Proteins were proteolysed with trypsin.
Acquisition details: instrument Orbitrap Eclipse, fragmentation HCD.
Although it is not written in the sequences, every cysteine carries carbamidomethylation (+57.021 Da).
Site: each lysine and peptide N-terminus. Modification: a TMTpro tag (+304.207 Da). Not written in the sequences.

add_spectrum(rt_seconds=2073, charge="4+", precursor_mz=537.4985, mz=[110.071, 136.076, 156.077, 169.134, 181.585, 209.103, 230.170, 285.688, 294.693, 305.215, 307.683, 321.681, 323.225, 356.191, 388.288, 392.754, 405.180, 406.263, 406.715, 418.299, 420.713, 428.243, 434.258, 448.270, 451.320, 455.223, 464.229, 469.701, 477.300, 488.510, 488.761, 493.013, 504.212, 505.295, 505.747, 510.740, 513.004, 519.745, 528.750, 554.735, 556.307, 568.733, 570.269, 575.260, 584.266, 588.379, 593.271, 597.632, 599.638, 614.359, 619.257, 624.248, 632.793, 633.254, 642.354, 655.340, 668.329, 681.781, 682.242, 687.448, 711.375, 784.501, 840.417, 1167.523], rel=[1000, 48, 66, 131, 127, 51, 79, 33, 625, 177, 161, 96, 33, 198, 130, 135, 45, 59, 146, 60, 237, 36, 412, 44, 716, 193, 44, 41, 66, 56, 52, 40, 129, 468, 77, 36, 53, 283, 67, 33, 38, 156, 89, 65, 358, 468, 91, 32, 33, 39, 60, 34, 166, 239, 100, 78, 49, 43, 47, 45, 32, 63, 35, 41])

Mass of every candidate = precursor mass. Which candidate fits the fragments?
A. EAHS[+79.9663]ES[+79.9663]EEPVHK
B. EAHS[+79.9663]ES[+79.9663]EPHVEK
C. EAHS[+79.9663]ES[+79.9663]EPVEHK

A, which is EAHS[+79.9663]ES[+79.9663]EEPVHK. b and y ions matched to peaks: 13 for A, 7 for B and 9 for C.

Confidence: 0.99
Peak labels: y1 at 451.320 | y2 at 588.379 | y2^2 at 294.693 | y3 at 687.448 | y4 at 784.501 | y4^2 at 392.754 | b1 at 434.258 | b2 at 505.295 | b3 at 642.354 | b3^2 at 321.681 | b4^2 at 405.180 | b5^2 at 469.701 | b8^2 at 682.242 | y5-H2O^2 at 448.270 | y7-H3PO4^2 at 556.307 | b4-H3PO4 at 711.375 | b4-H3PO4^2 at 356.191 | b5-H3PO4 at 840.417 | b5-H3PO4^2 at 420.713 | b6-H3PO4^2 at 504.212 | b7-H3PO4^2 at 568.733 | b8-H3PO4^2 at 633.254 | b9-H3PO4^2 at 681.781 | a1 at 406.263 | a2 at 477.300 | a3 at 614.359 | p-H3PO4^4 at 513.004 | AH internal at 209.103 | immonium H at 110.071 | cleaved tag at 305.215